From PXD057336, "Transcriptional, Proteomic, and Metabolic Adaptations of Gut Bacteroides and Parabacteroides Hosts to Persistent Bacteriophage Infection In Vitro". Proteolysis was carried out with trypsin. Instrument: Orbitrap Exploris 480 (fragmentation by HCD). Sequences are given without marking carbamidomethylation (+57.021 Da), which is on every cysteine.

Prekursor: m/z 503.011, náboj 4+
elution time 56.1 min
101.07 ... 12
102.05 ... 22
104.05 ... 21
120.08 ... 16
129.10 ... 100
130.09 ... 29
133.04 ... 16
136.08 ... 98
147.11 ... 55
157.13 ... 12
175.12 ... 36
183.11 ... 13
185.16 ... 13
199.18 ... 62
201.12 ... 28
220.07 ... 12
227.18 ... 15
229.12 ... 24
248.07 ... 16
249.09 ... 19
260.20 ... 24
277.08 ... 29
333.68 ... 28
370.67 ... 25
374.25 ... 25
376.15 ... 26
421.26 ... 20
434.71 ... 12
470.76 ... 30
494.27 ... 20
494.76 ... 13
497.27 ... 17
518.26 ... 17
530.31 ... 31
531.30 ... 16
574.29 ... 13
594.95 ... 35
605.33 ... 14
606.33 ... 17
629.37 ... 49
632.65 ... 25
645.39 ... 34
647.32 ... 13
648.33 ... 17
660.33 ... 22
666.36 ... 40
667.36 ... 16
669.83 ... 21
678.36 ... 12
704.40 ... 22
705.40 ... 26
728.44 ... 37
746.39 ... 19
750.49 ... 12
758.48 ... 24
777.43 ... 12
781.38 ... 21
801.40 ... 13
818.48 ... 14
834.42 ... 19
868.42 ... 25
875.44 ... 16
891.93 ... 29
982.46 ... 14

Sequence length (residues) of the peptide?
17 amino acid residues.

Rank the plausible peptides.
1. ILDDTLKEVNSDYEAKR: secure

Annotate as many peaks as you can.
Y immonium (136.08) | a2 (199.18) | y5 (666.36) | y1 (175.12) | y15+++ (594.95) | y15++ (891.93) | y5++ (333.68) | y7 (868.42) | y16+++ (632.65) | y3 (374.25) | E immonium (102.05) | y6 (781.38) | y11++ (669.83) | y14++ (834.42) | y13+++ (518.26) | b2 (227.18) | y8 (982.46) | y7++ (434.71)

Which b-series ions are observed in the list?
b2.

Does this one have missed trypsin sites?
2 found, after K7 and K16.